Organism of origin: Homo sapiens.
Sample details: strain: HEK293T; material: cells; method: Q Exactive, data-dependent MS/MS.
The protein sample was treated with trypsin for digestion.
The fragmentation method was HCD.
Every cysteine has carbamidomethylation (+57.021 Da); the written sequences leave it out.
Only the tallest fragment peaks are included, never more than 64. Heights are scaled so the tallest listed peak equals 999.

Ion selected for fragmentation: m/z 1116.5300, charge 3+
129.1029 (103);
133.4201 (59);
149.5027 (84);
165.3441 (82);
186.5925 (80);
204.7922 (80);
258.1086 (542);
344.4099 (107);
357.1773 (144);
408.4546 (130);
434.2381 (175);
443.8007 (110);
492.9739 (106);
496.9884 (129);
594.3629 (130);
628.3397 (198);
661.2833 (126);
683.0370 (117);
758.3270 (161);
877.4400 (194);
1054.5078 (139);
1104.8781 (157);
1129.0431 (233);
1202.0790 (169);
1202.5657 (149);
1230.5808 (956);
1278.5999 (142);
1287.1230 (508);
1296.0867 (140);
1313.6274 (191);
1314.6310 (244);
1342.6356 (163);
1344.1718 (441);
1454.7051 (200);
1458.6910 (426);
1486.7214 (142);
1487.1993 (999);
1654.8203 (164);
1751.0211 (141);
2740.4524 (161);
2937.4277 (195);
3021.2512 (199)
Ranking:
1) TSSVGN[+0.9840]DILGFDSEGNVVNKPDSHGGSLEWTK (moderate)
2) TSSVGNDILGFDSEGN[+0.9840]VVNKPDSHGGSLEWTK (very weak)
The doubt is over which residue is modified.
Source protein: GTP-binding protein 1 (GTPBP1, O00178) | Protein's organism: Homo sapiens | Neutral mass: 3346.568 Da
Assigned peaks (best match):
y3 434.2381
y8 877.4400
y12 1313.6274
y15 1654.8203
y22++ 1202.0790
y23++ 1230.5808
y24++ 1287.1230
y27++ 1458.6910
y28++ 1487.1993
y1-H2O 129.1029
y24-NH3++ 1278.5999
b3-H2O 258.1086
b4-H2O 357.1773
b8-NH3 758.3270
y12 13C 1314.6310